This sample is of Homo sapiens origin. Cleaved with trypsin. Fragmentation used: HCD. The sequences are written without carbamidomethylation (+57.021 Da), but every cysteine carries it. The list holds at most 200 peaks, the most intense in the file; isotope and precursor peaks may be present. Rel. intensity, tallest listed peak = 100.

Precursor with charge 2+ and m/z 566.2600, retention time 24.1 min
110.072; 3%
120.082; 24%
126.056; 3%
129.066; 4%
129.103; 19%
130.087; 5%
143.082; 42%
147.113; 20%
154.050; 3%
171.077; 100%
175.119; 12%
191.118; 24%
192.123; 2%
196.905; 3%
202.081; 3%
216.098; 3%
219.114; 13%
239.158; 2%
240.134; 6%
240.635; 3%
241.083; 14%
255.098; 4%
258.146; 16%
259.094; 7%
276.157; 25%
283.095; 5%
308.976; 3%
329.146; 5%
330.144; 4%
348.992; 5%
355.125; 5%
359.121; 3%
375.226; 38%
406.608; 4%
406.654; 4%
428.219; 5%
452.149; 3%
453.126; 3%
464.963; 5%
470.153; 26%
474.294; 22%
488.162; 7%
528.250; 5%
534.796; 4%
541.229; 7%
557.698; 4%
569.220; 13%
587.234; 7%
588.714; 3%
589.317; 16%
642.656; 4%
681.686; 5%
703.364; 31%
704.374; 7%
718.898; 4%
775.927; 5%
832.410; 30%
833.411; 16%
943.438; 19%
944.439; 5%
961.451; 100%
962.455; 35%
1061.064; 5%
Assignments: {"147.113": "y1 +K", "276.157": "y2 +E", "375.226": "y3 +V", "474.294": "y4 +V", "589.317": "y5 +D", "703.364": "y6 +N", "832.410": "y7 +E", "961.451": "y8 +E", "171.077": "b1 +(+42.01)-Q", "129.103": "y1-H2O", "130.087": "y1-NH3", "258.146": "y2-H2O", "943.438": "y8-H2O", "283.095": "b2-NH3", "143.082": "a1", "241.083": "internal EE-H2O", "259.094": "internal EE", "329.146": "internal NDV", "359.121": "internal END", "428.219": "internal NDVV", "488.162": "internal EEND", "833.411": "y7 isotope", "944.439": "y8-H2O isotope", "962.455": "y8 isotope"}
Assignment: (+42.01)-QEENDVVEK, 90%
PTMs: acetylation on the N-terminus | Elemental formula: C46H74N12O21 | Monoisotopic mass: 1130.5091 Da | Precursor mass error: -3.3 ppm | Explained intensity: 70% | From protein: Sorting nexin-8 (SNX8, Q9Y5X2) | Species: Homo sapiens | Residues whose order the peaks leave open: none